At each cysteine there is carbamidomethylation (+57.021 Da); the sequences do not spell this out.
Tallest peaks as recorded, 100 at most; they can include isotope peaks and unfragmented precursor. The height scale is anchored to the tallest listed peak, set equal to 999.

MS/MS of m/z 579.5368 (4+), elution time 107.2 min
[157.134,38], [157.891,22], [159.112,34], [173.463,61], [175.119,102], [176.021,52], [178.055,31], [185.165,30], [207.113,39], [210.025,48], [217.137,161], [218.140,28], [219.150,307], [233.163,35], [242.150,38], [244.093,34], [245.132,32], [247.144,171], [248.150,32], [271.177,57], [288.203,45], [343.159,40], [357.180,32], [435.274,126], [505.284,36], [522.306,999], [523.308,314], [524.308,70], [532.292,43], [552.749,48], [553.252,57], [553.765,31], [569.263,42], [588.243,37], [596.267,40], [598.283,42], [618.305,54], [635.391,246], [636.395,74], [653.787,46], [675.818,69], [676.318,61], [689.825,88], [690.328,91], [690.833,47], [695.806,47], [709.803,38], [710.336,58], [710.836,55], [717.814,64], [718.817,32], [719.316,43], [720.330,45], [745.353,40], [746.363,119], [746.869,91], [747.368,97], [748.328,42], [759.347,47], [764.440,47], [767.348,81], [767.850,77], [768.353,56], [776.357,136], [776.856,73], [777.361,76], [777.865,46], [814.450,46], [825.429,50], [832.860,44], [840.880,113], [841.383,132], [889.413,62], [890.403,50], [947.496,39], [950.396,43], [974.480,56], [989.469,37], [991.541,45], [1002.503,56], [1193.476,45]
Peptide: FVLQDGAHHMVDSNEISFIR (high, 90%)
Molecular formula: C102H155N29O31S
Calculated mass: 2314.1165 Da
Precursor error: +0.7 ppm
Explained intensity: 62%
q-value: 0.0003
From protein: Elongation factor G, mitochondrial (GFM1, Q96RP9)
Taxon: Homo sapiens
Observed mass: 2314.118 Da
Fragment ions: [(175.119, "y1+"), (219.150, "a2+"), (242.150, "int(LQ)"), (244.093, "int(QD)"), (247.144, "b2+"), (248.150, "b2+ 13C"), (271.177, "y2-NH3+"), (288.203, "y2+"), (357.180, "int(LQD)"), (435.274, "y3+"), (505.284, "y4-NH3+"), (522.306, "y4+"), (523.308, "y4+ 13C"), (524.308, "y4+ 13C2"), (618.305, "b11++"), (635.391, "y5+"), (636.395, "y5+ 13C"), (675.818, "b12++"), (676.318, "b12++ 13C"), (690.328, "y18+++"), (710.336, "b13-H2O++"), (710.836, "b13-H2O++ 13C"), (764.440, "y6+"), (767.348, "b14-H2O++"), (767.850, "b14-H2O++ 13C"), (768.353, "b14-H2O++ 13C2"), (776.357, "b14++"), (776.856, "b14++ 13C"), (777.361, "b14++ 13C2"), (777.865, "b14++ 13C3"), (840.880, "b15++"), (841.383, "b15++ 13C"), (947.496, "y8-H2O+")]

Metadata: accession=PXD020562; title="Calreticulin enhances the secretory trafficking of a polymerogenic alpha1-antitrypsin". The sample was taken from Homo sapiens. Experimental condition: strain: Huh7.5; material: hepatoma cells; treatment: transfected with eYFP-ATZ; extract: GFP-Trap pull-down of eYFP-ATZ. The proteins underwent trypsin digestion. Fragmentation: HCD.